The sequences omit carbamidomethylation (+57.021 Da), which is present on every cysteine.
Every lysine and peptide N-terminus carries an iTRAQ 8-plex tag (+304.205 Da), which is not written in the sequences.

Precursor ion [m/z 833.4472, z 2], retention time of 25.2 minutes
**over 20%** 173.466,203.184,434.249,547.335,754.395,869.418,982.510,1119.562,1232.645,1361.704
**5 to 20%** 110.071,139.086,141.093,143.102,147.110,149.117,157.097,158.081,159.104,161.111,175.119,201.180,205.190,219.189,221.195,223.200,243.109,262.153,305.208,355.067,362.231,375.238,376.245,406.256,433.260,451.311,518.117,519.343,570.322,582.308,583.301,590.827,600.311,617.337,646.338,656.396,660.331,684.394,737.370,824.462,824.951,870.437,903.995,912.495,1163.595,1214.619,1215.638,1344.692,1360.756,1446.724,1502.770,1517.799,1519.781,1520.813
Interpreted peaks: 175.119 y1+ | 262.153 y2+ | 375.238 y3+ | 617.337 y5+ | 754.395 y6+ | 869.418 y7+ | 982.510 y8+ | 1119.562 y9+ | 1232.645 y10+ | 434.249 b1+ | 547.335 b2+ | 684.394 b3+ | 912.495 b5+ | 1163.595 b7+ | 582.308 b7++ | 646.338 b8++ | 600.311 y5-NH3+ | 737.370 y6-NH3+ | 1214.619 y10-H2O+ | 1215.638 y10-NH3+ | 406.256 a1+ | 519.343 a2+ | 656.396 a3+ | 824.462 precursor-H2O++ | 824.951 precursor-NH3++ | 243.109 int. NQ | 110.071 Imm-H
Best match: ELHLDHNQISR
Confidence: confident, 99%
Formula: C64[13C]7H116N23[15N]O22; Share of listed intensity explained: 56%; Bond coverage: 10 of 10; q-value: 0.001; Observed mass: 1664.880 Da

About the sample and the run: The sample was sourced from Sus scrofa domesticus. Conditions of this sample: run type: fraction series; strain: Duroc x Landrace x Large White crossbred; material: longissimus dorsi skeletal muscle; multiplexed diets: control (1.31% lysine), lysine deficiency (0.83% lysine), lysine rescue, pooled reference; fraction: 12. Proteins were digested with trypsin. The measurements used Orbitrap Fusion as the mass spectrometer and HCD for fragmentation.